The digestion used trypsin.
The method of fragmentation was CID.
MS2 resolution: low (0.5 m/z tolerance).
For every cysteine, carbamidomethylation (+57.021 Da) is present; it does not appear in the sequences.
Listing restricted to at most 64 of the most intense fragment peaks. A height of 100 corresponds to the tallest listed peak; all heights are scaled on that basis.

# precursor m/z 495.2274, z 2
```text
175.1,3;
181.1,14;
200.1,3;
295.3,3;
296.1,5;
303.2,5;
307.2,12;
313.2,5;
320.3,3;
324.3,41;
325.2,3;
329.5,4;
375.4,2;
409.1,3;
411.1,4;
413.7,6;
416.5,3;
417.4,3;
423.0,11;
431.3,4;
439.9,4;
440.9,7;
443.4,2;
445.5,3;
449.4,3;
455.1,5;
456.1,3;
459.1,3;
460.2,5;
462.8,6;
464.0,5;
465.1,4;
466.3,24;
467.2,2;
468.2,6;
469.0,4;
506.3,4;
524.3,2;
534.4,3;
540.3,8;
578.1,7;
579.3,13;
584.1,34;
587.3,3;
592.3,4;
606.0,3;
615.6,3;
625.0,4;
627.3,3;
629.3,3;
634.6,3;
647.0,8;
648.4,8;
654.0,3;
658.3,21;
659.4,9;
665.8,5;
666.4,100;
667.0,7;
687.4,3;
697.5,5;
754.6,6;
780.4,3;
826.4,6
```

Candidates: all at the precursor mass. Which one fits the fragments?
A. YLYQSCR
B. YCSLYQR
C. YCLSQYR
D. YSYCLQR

Best fit: B

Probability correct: 0.99
Matched peaks:
ion	m/z
y1	175.1
a2	296.1
y2	303.2
b3	411.1
y3	466.3
y3 iso1	467.2
b4-H2O	506.3
b4	524.3
y4	579.3
y5-H2O	648.4
y5	666.4
b5	687.4
y6	826.4